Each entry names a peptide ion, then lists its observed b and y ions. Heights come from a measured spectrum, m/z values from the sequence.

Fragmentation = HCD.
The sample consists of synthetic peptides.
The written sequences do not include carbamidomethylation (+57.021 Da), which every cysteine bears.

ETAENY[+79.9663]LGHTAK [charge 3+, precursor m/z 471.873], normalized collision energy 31
147.113	28	y(1)
218.150	21	y(2)
228.632	6	y(4)^2
231.098	6	b(2)
257.143	8	y(5)^2
302.135	2	b(3)
313.685	10	y(6)^2
319.198	41	y(3)
431.177	2	b(4)
435.199	30	y(7)^2
456.257	17	y(4)
492.221	56	y(8)^2
513.278	100	y(5)
556.742	17	y(9)^2
592.261	29	y(10)^2
626.362	73	y(6)
642.785	3	y(11)^2
869.392	27	y(7)
983.435	27	y(8)
1112.477	1	y(9)

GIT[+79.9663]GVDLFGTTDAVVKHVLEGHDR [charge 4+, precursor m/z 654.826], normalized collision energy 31
171.113	17	b(2)
175.119	16	y(1)
352.127	11	b(3)
453.921	8	y(12)^3
481.744	15	y(8)^2
484.226	9	y(4)
578.636	20	y(16)^3
595.325	21	y(10)^2
613.269	24	y(5)
644.860	18	y(11)^2
665.353	11	y(18)^3
680.378	39	y(12)^2
726.353	33	y(6)
737.892	51	y(13)^2
788.416	53	y(14)^2
825.421	14	y(7)
838.939	32	y(15)^2
867.450	100	y(16)^2
940.984	66	y(17)^2
962.480	30	y(8)
997.526	10	y(18)^2
1055.040	13	y(19)^2
1090.575	15	y(9)
1189.644	16	y(10)

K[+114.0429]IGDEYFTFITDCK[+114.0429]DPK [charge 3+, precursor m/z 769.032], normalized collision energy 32
147.113	13	y(1)
244.166	92	y(2)
356.229	14	b(2)
359.193	8	y(3)
413.251	6	b(3)
484.230	2	b(7)^2
489.221	5	y(7)^2
528.278	6	b(4)
534.753	8	b(8)^2
545.763	3	y(8)^2
601.330	8	y(4)
657.320	17	b(5)
761.361	26	y(5)
820.384	48	b(6)
876.388	34	y(6)
967.452	23	b(7)
977.436	100	y(7)
1031.975	2	y(16)^2
1068.500	25	b(8)
1090.520	39	y(8)
1215.568	20	b(9)
1237.588	19	y(9)
1328.652	3	b(10)
1338.636	11	y(10)
1485.704	3	y(11)

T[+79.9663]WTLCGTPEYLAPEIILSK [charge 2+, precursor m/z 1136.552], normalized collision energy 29
147.113	5	y(1)
234.145	21	y(2)
347.229	26	y(3)
368.101	13	b(2)
460.313	30	y(4)
469.148	12	b(3)
573.397	8	y(5)
686.890	9	y(12)^2
799.492	91	y(7)
845.940	4	y(15)^2
870.529	42	y(8)
902.482	5	y(16)^2
983.614	22	y(9)
1146.677	13	y(10)
1372.772	100	y(12)
1473.820	10	y(13)
1530.841	22	y(14)
1690.872	9	y(15)

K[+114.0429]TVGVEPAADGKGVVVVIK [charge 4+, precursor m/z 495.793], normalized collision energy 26
147.113	5	y(1)
260.197	3	y(2)
300.179	1	b(5)^2
344.193	2	b(2)
359.265	1	y(3)
364.701	4	b(6)^2
418.259	42	y(13)^3
443.261	4	b(3)
449.808	6	y(9)^2
458.334	2	y(4)
500.283	20	b(4)
507.321	3	y(10)^2
542.840	9	y(11)^2
557.402	2	y(5)
578.358	12	y(12)^2
599.351	37	b(5)
626.885	100	y(13)^2
691.406	5	y(14)^2
713.492	5	y(7)
728.394	15	b(6)
769.451	4	y(16)^2
898.608	1	y(9)
1084.672	1	y(11)

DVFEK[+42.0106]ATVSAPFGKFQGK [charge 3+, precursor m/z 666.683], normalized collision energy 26
147.113	2	y(1)
204.134	5	y(2)
215.103	38	b(2)
332.193	2	y(3)
362.171	12	b(3)
454.753	27	y(8)^2
479.261	4	y(4)
490.272	6	y(9)^2
491.214	6	b(4)
533.788	10	y(10)^2
583.322	18	y(11)^2
607.356	1	y(5)
633.846	26	y(12)^2
661.319	5	b(5)
664.378	8	y(6)
669.364	58	y(13)^2
732.356	2	b(6)
754.417	66	y(14)^2
811.446	5	y(7)
818.938	50	y(15)^2
833.404	1	b(7)
892.473	100	y(16)^2
908.499	40	y(8)
979.536	7	y(9)
1066.568	21	y(10)
1165.636	6	y(11)
1266.684	7	y(12)
1337.721	5	y(13)

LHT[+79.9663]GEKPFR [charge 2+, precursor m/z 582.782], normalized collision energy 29
175.119	10	y(1)
251.150	100	b(2)
419.240	20	y(3)
432.164	11	b(3)
457.710	3	y(7)^2
526.240	33	y(8)^2
547.335	19	y(4)
618.228	10	b(5)
676.378	4	y(5)
733.399	50	y(6)
746.323	5	b(6)
914.413	17	y(7)

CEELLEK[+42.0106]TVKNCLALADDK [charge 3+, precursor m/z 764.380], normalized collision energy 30
147.113	17	y(1)
262.140	28	y(2)
290.081	45	b(2)
377.167	16	y(3)
419.123	49	b(3)
448.204	18	y(4)
532.207	14	b(4)
561.288	15	y(5)
574.292	9	y(10)^2
623.827	3	y(11)^2
632.325	20	y(6)
645.291	2	b(5)
674.350	10	y(12)^2
745.409	10	y(7)
759.403	28	y(13)^2
823.925	58	y(14)^2
880.467	79	y(15)^2
905.440	7	y(8)
937.009	61	y(16)^2
1001.530	100	y(17)^2
1019.483	22	y(9)
1066.051	22	y(18)^2
1147.578	14	y(10)
1246.646	6	y(11)
1347.694	10	y(12)

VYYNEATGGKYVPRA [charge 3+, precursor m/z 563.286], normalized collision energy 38
246.156	3	y(2)
263.139	31	b(2)
343.209	71	y(3)
367.221	3	y(6)^2
395.732	4	y(7)^2
424.243	16	y(8)^2
442.277	34	y(4)
474.767	31	y(9)^2
510.285	33	y(10)^2
574.807	27	y(11)^2
605.341	63	y(5)
631.828	47	y(12)^2
713.360	51	y(13)^2
733.436	13	y(6)
790.457	29	y(7)
794.891	10	y(14)^2
847.478	89	y(8)
948.526	100	y(9)
1019.563	68	y(10)
1083.510	3	b(10)
1148.606	31	y(11)
1246.574	1	b(11)
1262.649	18	y(12)
1425.712	2	y(13)

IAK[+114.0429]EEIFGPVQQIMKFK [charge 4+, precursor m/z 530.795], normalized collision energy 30
147.113	9	y(1)
185.128	10	b(2)
294.181	13	y(2)
343.179	4	b(5)^2
373.551	17	y(9)^3
392.558	5	y(10)^3
399.721	4	b(6)^2
422.276	8	y(3)
427.266	5	b(3)
441.581	8	y(11)^3
461.763	5	y(7)^2
511.297	10	y(8)^2
553.317	13	y(4)
556.309	4	b(4)
559.823	68	y(9)^2
588.334	100	y(10)^2
646.017	6	y(15)^3
661.868	87	y(11)^2
666.401	10	y(5)
669.696	8	y(16)^3
685.352	35	b(5)
718.410	8	y(12)^2
782.931	3	y(13)^2
794.459	14	y(6)
798.436	22	b(6)
847.453	6	y(14)^2
922.518	15	y(7)
1021.586	5	y(8)
1118.639	2	y(9)

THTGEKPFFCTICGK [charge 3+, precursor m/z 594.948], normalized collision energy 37
147.113	11	y(1)
204.134	22	y(2)
239.114	100	b(2)
340.162	11	b(3)
364.165	57	y(3)
397.183	2	b(4)
449.725	4	b(8)^2
477.249	12	y(4)
523.259	2	b(9)^2
526.226	6	b(5)
565.262	5	y(9)^2
578.297	16	y(5)
603.274	2	b(10)^2
629.310	4	y(10)^2
654.321	4	b(6)
722.342	3	y(12)^2
738.327	21	y(6)
772.865	3	y(13)^2
885.396	19	y(7)
1032.464	9	y(8)
1129.517	26	y(9)

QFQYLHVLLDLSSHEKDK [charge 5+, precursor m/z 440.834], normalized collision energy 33
147.113	36	y(1)
262.140	20	y(2)
276.134	12	b(2)
315.166	3	y(8)^3
328.672	33	y(5)^2
372.188	29	y(6)^2
390.235	19	y(3)
404.193	4	b(3)
409.203	25	b(6)^2
415.704	100	y(7)^2
458.737	20	b(7)^2
472.246	33	y(8)^2
515.279	3	b(8)^2
519.277	25	y(4)
529.759	17	y(9)^2
656.336	20	y(5)
743.368	10	y(6)
817.399	10	b(6)
830.400	18	y(7)